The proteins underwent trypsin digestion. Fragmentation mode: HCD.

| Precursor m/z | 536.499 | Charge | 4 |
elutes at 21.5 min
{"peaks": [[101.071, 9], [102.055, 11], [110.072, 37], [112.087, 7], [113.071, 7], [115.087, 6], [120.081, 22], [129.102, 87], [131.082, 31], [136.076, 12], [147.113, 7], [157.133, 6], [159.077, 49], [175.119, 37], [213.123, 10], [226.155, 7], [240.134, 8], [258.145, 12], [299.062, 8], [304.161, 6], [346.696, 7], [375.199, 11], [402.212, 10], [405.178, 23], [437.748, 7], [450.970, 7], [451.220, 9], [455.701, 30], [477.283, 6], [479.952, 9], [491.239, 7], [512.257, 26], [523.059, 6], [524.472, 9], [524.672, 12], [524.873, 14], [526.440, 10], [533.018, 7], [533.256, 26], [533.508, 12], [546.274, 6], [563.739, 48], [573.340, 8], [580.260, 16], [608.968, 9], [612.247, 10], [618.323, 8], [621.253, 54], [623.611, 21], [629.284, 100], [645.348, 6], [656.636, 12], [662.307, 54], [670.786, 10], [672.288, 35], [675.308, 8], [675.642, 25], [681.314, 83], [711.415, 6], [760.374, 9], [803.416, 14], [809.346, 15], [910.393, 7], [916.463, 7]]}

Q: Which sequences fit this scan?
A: TGVFRNQVDSETHC[+57.0215]HAER
Confidence in the match: 0.99
Other possibilities: none

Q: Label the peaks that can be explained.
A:
101.071  immonium Q
102.055  immonium E
110.072  immonium H
112.087  immonium R-NH3
120.081  immonium F
131.082  a(2)
159.077  b(2)
175.119  y(1)
240.134  b(3)-H2O
258.145  b(3)
304.161  y(2)
375.199  y(3)
402.212  b(7) 2+
405.178  y(6) 2+
455.701  y(7) 2+
491.239  b(13) 3+
512.257  y(4)
563.739  y(9) 2+
580.260  y(14) 3+
612.247  y(10)-H2O 2+
621.253  y(10) 2+
629.284  y(15) 3+
662.307  y(16) 3+
670.786  y(11) 2+
672.288  y(5)
681.314  y(17) 3+
803.416  b(7)
809.346  y(6)
910.393  y(7)

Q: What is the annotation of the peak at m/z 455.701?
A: The peak at m/z 455.701 is y(7) 2+: the last 7 residues (THCHAER), charge 2+.